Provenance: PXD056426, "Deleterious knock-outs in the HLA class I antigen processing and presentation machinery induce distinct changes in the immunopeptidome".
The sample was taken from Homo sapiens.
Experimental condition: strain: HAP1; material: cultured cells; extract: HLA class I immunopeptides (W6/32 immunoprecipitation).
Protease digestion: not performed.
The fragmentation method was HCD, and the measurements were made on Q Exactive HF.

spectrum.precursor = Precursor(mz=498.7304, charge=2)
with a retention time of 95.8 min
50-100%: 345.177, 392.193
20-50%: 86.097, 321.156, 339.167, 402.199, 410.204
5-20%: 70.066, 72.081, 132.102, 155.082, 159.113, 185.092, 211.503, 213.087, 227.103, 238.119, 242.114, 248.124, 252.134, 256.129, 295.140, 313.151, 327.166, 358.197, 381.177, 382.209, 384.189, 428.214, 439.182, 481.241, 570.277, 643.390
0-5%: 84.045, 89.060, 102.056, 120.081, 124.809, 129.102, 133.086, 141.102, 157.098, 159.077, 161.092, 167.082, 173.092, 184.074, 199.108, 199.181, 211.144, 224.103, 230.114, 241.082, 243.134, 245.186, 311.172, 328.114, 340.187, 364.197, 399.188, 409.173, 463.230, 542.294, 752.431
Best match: [Gln->pyro-Glu]-QESVPDPEL
Reliability: 98%
Molecular formula: C43H65N9O18; Monoisotopic mass: 995.4448 Da; Error: +1.5 ppm; Explained intensity: 20%; Bond coverage: 5 of 8; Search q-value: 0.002; Protein: Ubiquitin-like protein 7 (UBL7, Q96S82); Organism: Homo sapiens; Neutral mass: 995.446 Da
Peak labels: Imm-P = 70.066, Imm-V = 72.081, a1+ = 84.045, Imm-L/I = 86.097, Imm-E = 102.056, y1+ = 132.102, a2+ = 213.087, b2+ = 241.082, y2-H2O+ = 243.134, b3+ = 328.114, y3-H2O+ = 340.187, y3+ = 358.197, b4-H2O+ = 409.173, y5+ = 570.277